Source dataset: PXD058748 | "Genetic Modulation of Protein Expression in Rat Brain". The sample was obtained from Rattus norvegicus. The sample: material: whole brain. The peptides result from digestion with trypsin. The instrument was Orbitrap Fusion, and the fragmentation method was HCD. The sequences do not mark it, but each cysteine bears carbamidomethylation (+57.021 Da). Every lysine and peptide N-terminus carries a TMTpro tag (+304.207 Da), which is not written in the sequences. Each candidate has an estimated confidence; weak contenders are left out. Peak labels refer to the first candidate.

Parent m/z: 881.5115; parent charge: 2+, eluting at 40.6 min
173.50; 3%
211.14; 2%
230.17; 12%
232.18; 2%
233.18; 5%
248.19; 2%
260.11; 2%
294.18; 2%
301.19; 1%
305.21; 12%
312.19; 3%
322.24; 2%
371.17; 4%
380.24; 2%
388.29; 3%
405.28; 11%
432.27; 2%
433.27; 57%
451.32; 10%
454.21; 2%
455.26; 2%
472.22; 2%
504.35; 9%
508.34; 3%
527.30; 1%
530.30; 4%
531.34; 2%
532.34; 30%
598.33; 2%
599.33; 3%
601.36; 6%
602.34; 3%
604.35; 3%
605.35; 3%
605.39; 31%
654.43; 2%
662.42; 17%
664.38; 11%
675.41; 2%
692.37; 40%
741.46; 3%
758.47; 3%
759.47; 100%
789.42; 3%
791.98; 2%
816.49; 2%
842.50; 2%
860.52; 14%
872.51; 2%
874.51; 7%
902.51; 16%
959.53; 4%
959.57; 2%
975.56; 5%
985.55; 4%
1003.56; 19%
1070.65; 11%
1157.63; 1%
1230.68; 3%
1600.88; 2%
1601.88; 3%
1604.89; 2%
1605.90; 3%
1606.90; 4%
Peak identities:
451.32 → y1
508.34 → y2
605.39 → y3
662.42 → y4
759.47 → y5
380.24 → y5++
860.52 → y6
1070.65 → y8
1230.68 → y9
433.27 → b1
532.34 → b2
692.37 → b3
789.42 → b4
902.51 → b5
1003.56 → b6
1157.63 → b8
842.50 → y6-H2O
985.55 → b6-H2O
405.28 → a1
504.35 → a2
664.38 → a3
874.51 → a5
975.56 → a6
872.51 → p-H2O++
211.14 → internal PL
260.11 → internal VC
294.18 → internal PLT-H2O
312.19 → internal PLT
371.17 → internal CPL
472.22 → internal CPLT
305.21 → intact tag
Proposed peptide: QVCPLTPGPGK
Match probability: 99%
Modifications: only the fixed ones
From protein: C2CD2-like (C2cd2l, F7EUW3)
Location: 383-393
Species: Rattus norvegicus
Order not fixed by the main ion series: none